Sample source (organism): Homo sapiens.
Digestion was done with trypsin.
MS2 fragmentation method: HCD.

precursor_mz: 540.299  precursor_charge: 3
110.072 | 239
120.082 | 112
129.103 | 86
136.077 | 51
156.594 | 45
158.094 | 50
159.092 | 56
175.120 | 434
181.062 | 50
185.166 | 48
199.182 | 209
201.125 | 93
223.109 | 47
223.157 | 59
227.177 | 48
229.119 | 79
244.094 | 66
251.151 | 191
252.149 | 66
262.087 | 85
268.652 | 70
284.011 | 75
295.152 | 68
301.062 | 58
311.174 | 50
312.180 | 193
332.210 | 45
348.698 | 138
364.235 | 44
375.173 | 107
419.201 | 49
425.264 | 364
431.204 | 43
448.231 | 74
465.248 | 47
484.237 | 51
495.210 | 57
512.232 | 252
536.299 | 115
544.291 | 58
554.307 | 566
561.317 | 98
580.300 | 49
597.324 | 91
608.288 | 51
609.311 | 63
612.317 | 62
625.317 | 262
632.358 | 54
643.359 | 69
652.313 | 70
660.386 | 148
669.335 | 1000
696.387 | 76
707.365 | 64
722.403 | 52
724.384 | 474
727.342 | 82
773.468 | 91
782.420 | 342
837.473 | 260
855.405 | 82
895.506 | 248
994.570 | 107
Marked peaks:
| m/z | ion |
|---|---|
| 669.335 | y5 |
| 554.307 | y4 |
| 724.384 | b6 |
| 175.120 | y1 |
| 425.264 | y3 |
| 782.420 | y6 |
| 625.317 | b5 |
| 837.473 | b7 |
| 512.232 | b4 |
| 895.506 | y7 |
| 110.072 | imm H |
| 199.182 | LI-CO internal |
| 312.180 | y2 |
| 251.151 | LH internal |
| 660.386 | b6-CH4SO |
| 536.299 | y4-H2O |
| 375.173 | b3 |
| 994.570 | y8 |
| 561.317 | b5-CH4SO |
| 201.125 | ID-CO internal |
| 597.324 | a5 |
| 773.468 | b7-CH4SO |
| 262.087 | b2 |
| 229.119 | ID internal |
| 696.387 | a6 |
| 448.231 | b4-CH4SO |
| 652.313 | y5-NH3 |
| 268.652 | y4-H2O++ |
| 295.152 | y2-NH3 |
| 707.365 | b6-NH3 |
| 223.157 | LH-CO internal |
| 495.210 | b4-NH3 |
| 608.288 | b5-NH3 |
| 484.237 | a4 |
| 158.094 | y1-NH3 |
| 311.174 | b3-CH4SO |
| 227.177 | LI internal |
| 156.594 | y2++ |
| 364.235 | LHL internal |
What it could be:
* M[+15.9949]NLHLVLIDELHR - 0.99
Modifications: oxidation on M1
Formula: C71H119N21O20S
Bonds covered: 11 of 12
Protein's organism: Homo sapiens
Residues the ladder does not order: M1-N2